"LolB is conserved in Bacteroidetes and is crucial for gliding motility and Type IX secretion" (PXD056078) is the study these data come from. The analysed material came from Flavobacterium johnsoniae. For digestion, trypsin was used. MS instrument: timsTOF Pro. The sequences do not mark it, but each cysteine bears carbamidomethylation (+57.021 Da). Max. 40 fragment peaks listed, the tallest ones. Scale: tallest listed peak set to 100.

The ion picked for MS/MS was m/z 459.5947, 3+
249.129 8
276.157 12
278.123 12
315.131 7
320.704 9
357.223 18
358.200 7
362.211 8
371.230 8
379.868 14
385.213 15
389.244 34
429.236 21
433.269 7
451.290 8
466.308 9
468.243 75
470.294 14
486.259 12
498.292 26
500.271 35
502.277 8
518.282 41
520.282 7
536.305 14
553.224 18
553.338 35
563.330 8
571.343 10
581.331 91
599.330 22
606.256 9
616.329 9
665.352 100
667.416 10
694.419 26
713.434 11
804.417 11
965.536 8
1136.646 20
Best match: EIKDLLFEIEK
Confidence: 99%
Calculated mass: 1375.7599 Da
Mass error: +1.7 ppm
Matched intensity: 57%
Bond coverage: 7 of 10
Protein: ATP-binding protein (Fjoh_3012, A5FFI7)
Position in protein: 532-542
Observed mass: 1375.762 Da
Order not shown by the fragments: E1-K3, E10-K11
Fragment annotation:
- 276.157: y2
- 371.230: b3
- 389.244: y3
- 468.243: b4-H2O
- 486.259: b4
- 500.271: y4-H2O
- 518.282: y4
- 571.343: a5
- 581.331: b5-H2O
- 599.330: b5
- 665.352: y5
- 694.419: b6-H2O